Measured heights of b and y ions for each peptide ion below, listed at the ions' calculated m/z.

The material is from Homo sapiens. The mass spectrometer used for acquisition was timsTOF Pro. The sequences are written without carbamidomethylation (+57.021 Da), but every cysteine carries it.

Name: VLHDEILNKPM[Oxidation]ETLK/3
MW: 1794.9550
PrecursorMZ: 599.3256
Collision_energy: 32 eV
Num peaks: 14
490.287 62 y4
594.288 74 b5
601.844 100 y10(2+)
637.323 60 y5
707.372 14 b6
723.879 68 y12(2+)
734.375 54 y6
768.890 88 b13(2+)
792.409 43 y13(2+)
820.456 81 b7
825.432 17 b14(2+)
862.470 42 y7
976.513 61 y8
1089.597 16 y9

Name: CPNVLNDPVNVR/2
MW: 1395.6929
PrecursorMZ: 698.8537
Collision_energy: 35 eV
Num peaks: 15
258.091 14 b2
372.134 10 b3
388.230 12 y3
471.202 27 b4
584.286 21 b5
584.352 54 y5
698.329 12 b6
699.378 16 y6
813.356 13 b7
813.421 45 y7
926.505 100 y8
1009.477 14 b9
1025.574 14 y9
1139.617 15 y10
1222.589 6 b11

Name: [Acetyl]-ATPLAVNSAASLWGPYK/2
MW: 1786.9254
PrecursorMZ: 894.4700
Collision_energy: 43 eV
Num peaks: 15
312.155 100 b3
407.229 57 y3
425.239 59 b4
464.250 49 y4
496.277 30 b5
595.345 48 b6
650.330 43 y5
709.388 60 b7
850.446 92 y7
867.457 33 b9
921.483 57 y8
992.520 57 y9
1079.552 30 y10
1193.595 51 y11
1292.663 28 y12

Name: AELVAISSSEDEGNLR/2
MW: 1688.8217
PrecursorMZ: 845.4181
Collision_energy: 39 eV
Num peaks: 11
314.171 84 b3
413.239 62 b4
484.277 96 b5
597.361 100 b6
832.380 85 y7
919.412 57 y8
1006.444 72 y9
1093.476 51 y10
1206.560 62 y11
1277.597 43 y12
1288.590 31 b13

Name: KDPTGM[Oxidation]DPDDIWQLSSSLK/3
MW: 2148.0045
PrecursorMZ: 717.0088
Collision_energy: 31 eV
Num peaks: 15
260.197 70 y2
442.230 35 b4
499.251 58 b5
521.293 58 y5
634.377 98 y6
694.295 100 b12(2+)
694.856 67 y12(2+)
758.325 53 b13(2+)
761.313 39 b7
762.436 15 y7
948.515 52 y8
1061.599 43 y9
1088.420 78 b10
1201.504 42 b11
1387.583 58 b12

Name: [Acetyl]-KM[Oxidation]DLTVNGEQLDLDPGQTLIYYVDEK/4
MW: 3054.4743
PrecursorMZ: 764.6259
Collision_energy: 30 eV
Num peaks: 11
391.182 36 y3
465.234 54 y7(2+)
490.251 32 y4
653.314 33 y5
713.367 48 y12(2+)
816.377 100 y6
884.936 72 y15(2+)
929.461 37 y7
1042.546 17 y8
1098.539 38 y19(2+)
1143.593 36 y9

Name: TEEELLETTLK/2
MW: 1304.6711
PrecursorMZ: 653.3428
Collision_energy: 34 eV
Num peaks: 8
231.098 97 b2
462.292 35 y4
489.183 29 b4
591.335 94 y5
704.419 29 y6
817.503 100 y7
946.546 80 y8
1075.588 44 y9

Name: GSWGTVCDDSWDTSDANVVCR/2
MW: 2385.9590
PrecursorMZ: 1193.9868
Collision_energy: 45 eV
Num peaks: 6
335.150 94 y2
434.218 62 y3
489.209 58 b5
718.366 67 y6
920.425 64 y8
1136.500 100 y10

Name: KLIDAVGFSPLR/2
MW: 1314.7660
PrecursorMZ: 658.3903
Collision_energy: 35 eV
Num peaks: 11
355.270 51 b3
470.297 42 b4
541.334 58 b5
619.356 36 y5
640.403 48 b6
676.378 90 y6
775.446 44 y7
846.483 36 y8
961.510 64 y9
1074.594 100 y10
1187.678 21 y11

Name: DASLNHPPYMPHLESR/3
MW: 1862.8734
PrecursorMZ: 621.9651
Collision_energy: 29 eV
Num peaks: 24
321.172 58 y5(2+)
369.698 70 y6(2+)
391.194 49 y3
501.230 41 b5
504.278 40 y4
516.750 65 y8(2+)
565.277 70 y9(2+)
612.279 19 b11(2+)
613.803 56 y10(2+)
638.289 66 b6
641.337 52 y5
682.332 44 y11(2+)
735.342 41 b7
738.389 53 y6
739.354 78 y12(2+)
795.896 63 y13(2+)
801.872 51 b14(2+)
839.412 73 y14(2+)
869.430 33 y7
995.458 95 b9
1032.493 100 y8
1126.499 60 b10
1129.546 33 y9
1226.599 34 y10

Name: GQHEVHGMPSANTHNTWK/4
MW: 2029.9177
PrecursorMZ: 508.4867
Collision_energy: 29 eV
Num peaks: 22
323.146 27 b3
344.662 44 b6(2+)
373.172 100 b7(2+)
438.693 47 b8(2+)
450.720 40 y7(2+)
452.189 31 b4
486.238 21 y8(2+)
530.735 22 b10(2+)
548.283 22 y4
551.257 31 b5
566.254 30 b11(2+)
578.281 31 y10(2+)
685.342 22 y5
688.316 37 b6
745.338 28 b7
786.389 14 y6
876.378 20 b8
900.432 48 y7
971.469 19 y8
1058.501 28 y9
1155.554 34 y10
1245.543 4 b12

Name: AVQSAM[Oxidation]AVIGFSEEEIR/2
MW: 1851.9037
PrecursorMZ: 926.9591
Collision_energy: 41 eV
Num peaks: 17
299.171 71 b3
386.203 97 b4
604.276 100 b6
675.313 71 b7
675.331 88 y5
762.363 50 y6
774.381 56 b8
887.466 9 b9
909.431 84 y7
944.487 75 b10
966.453 78 y8
1079.537 76 y9
1178.587 58 b12
1178.605 58 y10
1396.678 88 y12
1467.715 9 y13
1554.747 44 y14

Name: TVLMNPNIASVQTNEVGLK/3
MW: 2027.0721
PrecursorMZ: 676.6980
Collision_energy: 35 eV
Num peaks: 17
317.218 43 y3
416.287 31 y4
445.248 67 b4
545.329 43 y5
559.291 31 b5
573.312 100 y11(2+)
656.344 39 b6
659.372 37 y6
735.402 22 y14(2+)
760.420 63 y7
770.387 9 b7
792.423 33 y15(2+)
883.471 9 b8
888.479 21 y8
987.547 11 y9
1074.579 21 y10
1145.616 32 y11